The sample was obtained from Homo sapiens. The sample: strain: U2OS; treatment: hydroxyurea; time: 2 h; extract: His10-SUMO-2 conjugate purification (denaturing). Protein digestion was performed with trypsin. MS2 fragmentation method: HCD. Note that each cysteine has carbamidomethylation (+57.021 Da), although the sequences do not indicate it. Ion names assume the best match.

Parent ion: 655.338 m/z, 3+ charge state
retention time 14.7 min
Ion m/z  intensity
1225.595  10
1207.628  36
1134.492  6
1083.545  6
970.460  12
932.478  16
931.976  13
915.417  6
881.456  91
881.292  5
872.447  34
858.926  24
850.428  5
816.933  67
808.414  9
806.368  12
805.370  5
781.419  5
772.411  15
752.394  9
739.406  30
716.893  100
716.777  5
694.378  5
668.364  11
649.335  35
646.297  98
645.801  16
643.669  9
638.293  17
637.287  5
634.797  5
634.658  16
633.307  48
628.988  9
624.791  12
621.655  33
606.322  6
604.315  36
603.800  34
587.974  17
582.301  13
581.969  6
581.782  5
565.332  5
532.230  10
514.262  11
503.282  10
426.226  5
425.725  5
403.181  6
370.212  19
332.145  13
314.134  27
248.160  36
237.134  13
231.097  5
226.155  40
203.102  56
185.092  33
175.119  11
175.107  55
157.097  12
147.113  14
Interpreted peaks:
147.113  y1 +K
248.160  y2 +T
514.262  y4 +HE
739.406  y6 +PK
370.212  y6 2+
1207.628  y10
604.315  y10 2+
668.364  y11 2+ +K
716.893  y12 2+ +P
781.419  y13 2+ +E
816.933  y14 2+ +A
881.456  y15 2+ +E
587.974  y15 3+
931.976  y16 2+ +T
621.655  y16 3+
203.102  b2 +TT
332.145  b3 +E
403.181  b4 +A
532.230  b5 +E
1225.595  b11
858.926  b15 2+
850.428  y7-H2O
425.725  y7-H2O 2+
772.411  y13-H2O 2+
808.414  y14-NH3 2+
872.447  y15-H2O 2+
185.092  b2-H2O
314.134  b3-H2O
175.107  a2
649.335  precursor-H2O 3+
226.155  internal PK
231.097  internal TE
565.332  internal PKPLE
694.378  internal PKPLEE
426.226  y7-H2O 2+ isotope
932.478  y16 2+ isotope
Top candidate: TTEAEPKPLEEPKHETK
Reliability: 99%
Mods: none
Calculated mass: 1962.9898 Da
Share of listed intensity explained: 69%
Taxon: Homo sapiens
Measured neutral mass: 1962.992 Da
Residues whose order the peaks leave open: P8-E11, P12-K13, H14-E15